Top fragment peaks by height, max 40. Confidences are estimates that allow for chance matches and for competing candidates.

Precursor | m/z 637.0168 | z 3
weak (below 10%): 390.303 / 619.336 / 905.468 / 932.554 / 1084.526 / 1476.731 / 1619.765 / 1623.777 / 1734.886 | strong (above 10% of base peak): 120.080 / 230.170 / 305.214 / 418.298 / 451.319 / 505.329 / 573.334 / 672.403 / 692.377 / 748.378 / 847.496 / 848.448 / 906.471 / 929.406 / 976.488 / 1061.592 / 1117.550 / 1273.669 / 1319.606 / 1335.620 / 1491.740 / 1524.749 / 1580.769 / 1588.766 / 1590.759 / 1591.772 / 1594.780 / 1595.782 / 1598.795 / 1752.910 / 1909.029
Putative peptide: [+304.2071]-ISMPDVDFNLK[+304.2071], carrying a sodium ion in place of a proton (+21.982 Da) at an undetermined site
Estimated confidence: fairly high
Alternative assignments: none close
Taxon: Mus musculus
Annotation:
  1909.029 precursor
  1061.592 y6
  451.319 y1
  418.298 b1
  305.214 intact tag
  1491.740 y10
  1273.669 y8
  848.448 b5
  120.080 immonium F
  505.329 b2
  1084.526 b7
  390.303 a1

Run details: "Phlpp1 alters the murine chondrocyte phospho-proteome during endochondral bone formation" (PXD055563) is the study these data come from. Species sampled: Mus musculus. Conditions of this sample: material: chondrocytes; extract: total protein (unenriched); fraction: 11. The digest was prepared with trypsin. The experiment used Orbitrap Fusion Lumos as its mass spectrometer.